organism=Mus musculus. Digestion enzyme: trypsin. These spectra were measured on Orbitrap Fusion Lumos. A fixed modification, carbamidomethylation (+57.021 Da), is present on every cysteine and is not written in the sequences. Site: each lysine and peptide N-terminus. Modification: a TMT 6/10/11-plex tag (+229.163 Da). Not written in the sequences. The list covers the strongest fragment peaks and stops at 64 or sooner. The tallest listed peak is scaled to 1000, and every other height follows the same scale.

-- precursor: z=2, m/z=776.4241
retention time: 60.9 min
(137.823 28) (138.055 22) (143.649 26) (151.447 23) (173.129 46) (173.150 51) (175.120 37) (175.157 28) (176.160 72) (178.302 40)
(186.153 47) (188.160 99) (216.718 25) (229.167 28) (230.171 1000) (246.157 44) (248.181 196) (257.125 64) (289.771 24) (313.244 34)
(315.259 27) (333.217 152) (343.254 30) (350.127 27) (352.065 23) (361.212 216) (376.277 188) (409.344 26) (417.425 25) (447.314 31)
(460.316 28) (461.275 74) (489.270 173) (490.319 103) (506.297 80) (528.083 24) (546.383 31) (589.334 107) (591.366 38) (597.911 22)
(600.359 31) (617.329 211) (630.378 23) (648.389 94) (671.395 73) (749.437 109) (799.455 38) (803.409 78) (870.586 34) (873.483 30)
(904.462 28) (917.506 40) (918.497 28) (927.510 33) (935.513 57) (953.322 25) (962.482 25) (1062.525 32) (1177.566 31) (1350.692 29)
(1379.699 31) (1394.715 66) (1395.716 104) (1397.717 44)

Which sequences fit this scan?
MQQWTGTNK
Confidence: 0.99
Runners-up: none in contention

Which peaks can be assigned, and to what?
tag ion at 230.171; b1 at 361.212; b3 at 617.329; y1 at 376.277; b2 at 489.270; a1 at 333.217; y5 at 749.437; a3 at 589.334; y2 at 490.319; y4 at 648.389; b4 at 803.409; a2 at 461.275; y6 at 935.513; y6-H2O at 917.506; y3 at 591.366; b7 at 1062.525; b5 at 904.462; y6-NH3 at 918.497; y4-H2O at 630.378